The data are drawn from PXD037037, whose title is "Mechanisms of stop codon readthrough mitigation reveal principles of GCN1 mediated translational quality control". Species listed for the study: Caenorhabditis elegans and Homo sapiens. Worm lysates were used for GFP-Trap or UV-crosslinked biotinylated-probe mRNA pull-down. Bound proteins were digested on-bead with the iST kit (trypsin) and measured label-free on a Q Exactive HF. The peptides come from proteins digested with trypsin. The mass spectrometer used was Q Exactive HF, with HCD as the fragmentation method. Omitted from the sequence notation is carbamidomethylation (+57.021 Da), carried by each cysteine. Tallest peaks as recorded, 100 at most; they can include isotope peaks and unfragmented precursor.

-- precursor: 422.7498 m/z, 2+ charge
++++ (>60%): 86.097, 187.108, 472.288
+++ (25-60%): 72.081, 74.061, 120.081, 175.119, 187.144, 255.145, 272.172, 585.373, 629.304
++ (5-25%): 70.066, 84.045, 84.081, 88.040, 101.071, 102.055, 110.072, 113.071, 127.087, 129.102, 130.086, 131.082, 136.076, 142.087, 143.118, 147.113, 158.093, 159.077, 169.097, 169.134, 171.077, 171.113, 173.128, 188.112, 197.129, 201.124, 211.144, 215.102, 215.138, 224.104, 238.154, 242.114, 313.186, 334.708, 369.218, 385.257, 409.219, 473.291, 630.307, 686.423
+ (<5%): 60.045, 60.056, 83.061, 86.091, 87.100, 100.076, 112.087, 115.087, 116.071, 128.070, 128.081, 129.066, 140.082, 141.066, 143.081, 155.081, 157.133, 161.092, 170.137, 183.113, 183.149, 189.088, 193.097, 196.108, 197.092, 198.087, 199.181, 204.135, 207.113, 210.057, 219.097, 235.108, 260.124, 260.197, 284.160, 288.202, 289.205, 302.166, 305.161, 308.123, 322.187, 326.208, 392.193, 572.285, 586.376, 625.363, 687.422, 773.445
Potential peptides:
* ASTLSIPR 99%
Modifications: none; Formula: C36H65N11O12; Precursor error: +4.3 ppm; Share of listed intensity explained: 40%; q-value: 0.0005; Source protein: MFS domain-containing protein (mct-4, H2L0E6); Location: 440-447
Assignments: immonium S (60.045); immonium P (70.066); immonium T (74.061); immonium L/I (86.097); immonium L/I 13C (87.100); immonium R-NH3 (112.087); a2 (131.082); b2-H2O (141.066); y1-NH3 (158.093); b2 (159.077); y1 (175.119); b3-H2O (242.114); y2-NH3 (255.145); b3 (260.124); y2 (272.172); y6-H2O²⁺ (334.708); y3 (385.257); y4 (472.288); y4 13C (473.291); y5 (585.373); y5 13C (586.376); y6 (686.423); y6 13C (687.422); y7 (773.445)